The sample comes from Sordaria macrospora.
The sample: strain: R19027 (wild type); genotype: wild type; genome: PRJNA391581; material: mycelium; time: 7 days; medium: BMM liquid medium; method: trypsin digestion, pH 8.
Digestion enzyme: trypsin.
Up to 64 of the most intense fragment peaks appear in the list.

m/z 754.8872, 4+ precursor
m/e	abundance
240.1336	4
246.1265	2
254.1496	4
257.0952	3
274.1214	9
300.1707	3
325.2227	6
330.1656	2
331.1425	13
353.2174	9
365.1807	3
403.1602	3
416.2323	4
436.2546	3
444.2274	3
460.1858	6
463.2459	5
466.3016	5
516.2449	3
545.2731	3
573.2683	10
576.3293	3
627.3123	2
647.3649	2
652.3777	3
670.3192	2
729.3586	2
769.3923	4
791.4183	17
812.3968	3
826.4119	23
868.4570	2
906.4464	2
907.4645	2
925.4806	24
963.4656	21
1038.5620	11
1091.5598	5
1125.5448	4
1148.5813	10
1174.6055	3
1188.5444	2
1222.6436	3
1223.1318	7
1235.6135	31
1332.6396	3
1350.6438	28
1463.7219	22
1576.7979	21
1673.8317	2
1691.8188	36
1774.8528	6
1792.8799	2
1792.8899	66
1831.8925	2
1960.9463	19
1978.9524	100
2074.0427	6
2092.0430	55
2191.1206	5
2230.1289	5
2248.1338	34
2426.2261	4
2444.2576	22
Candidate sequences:
1. LC[+57.0215]GLEPVGVIWTDLLDSGKGDGSAIC[+57.0215]KR (prob. 0.99)
Share of listed intensity explained: 93% | Protein match: Nuclear protein localization protein 4 (SMACR_04337, A0A8S9A514) | Organism: Sordaria macrospora | Residues the ladder does not order: L1-C2, G22-S23, C26-R28
Ions assigned: 1978.9524 y18, 1792.8899 y17, 2092.0430 y19, 1691.8188 y16, 2248.1338 y21, 1235.6135 y12, 1350.6438 y13, 925.4806 b9, 826.4119 b8, 1463.7219 y14, 2444.2576 y23, 963.4656 y9, 1576.7979 y15, 1960.9463 y18-H2O, 791.4183 y7, 331.1425 b3, 1038.5620 b10, 1148.5813 y11, 573.2683 b5, 274.1214 b2, 353.2174 internal PVGV, 460.1858 internal C[+57.0215]GLE, 2074.0427 y19-H2O, 466.3016 internal PVGVI, 463.2459 y3, 2191.1206 y20, 1091.5598 y10, 2230.1289 y21-H2O, 254.1496 internal PVG, 2426.2261 y23-H2O, 769.3923 b7, 416.2323 a4, 545.2731 a5, 300.1707 internal IW, 576.3293 y4, 444.2274 b4, 516.2449 internal IWTD, 403.1602 internal WTD, 1332.6396 y13-H2O, 652.3777 internal PVGVIW, 1673.8317 y16-H2O, 906.4464 y8, 330.1656 internal TDL, 246.1265 a2, 907.4645 b9-H2O, 647.3649 y5, 670.3192 b6